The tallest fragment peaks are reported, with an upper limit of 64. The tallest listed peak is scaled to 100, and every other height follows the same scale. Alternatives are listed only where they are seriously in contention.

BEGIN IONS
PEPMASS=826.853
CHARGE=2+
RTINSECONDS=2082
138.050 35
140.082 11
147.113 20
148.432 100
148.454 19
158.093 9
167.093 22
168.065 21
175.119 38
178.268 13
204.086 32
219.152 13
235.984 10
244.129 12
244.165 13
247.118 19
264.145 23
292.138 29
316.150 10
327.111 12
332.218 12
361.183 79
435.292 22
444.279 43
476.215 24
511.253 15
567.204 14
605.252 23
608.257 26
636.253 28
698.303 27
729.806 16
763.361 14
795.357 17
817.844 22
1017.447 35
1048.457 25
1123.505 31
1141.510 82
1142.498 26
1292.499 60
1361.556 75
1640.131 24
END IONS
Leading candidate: H[+57.0215]PPSC[+57.0215]PISDEDGER
P(correct): 80%
Not ruled out: [+57.0215]-HPPSC[+57.0215]PISDEDGER [5%]
Same sequence; the site is what is uncertain.
From protein: Uncharacterized protein (g.541, A0A1B6G2A7)
Precursor neutral mass: 1651.691 Da
What each peak is (top candidate):
* 158.09 = y1-NH3
* 167.09 = a1
* 175.12 = y1
* 264.15 = a2
* 292.14 = b2
* 316.15 = int. ISD
* 361.18 = y3
* 476.22 = y4
* 605.25 = y5
* 608.26 = a5
* 636.25 = b5
* 729.81 = y13++
* 817.84 = precursor-H2O++
* 1017.45 = y9
* 1048.46 = b9
* 1292.50 = b11
* 1361.56 = y12

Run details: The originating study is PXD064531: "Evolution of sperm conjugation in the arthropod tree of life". Experimental condition: organism: Cuerna striata; material: spermatostyles (pooled from several males); extract: SDS-PAGE gel slice, in-gel tryptic digest; fraction: gel slice 4. Proteins were proteolysed with trypsin. Note that the instrument was Orbitrap Fusion Lumos.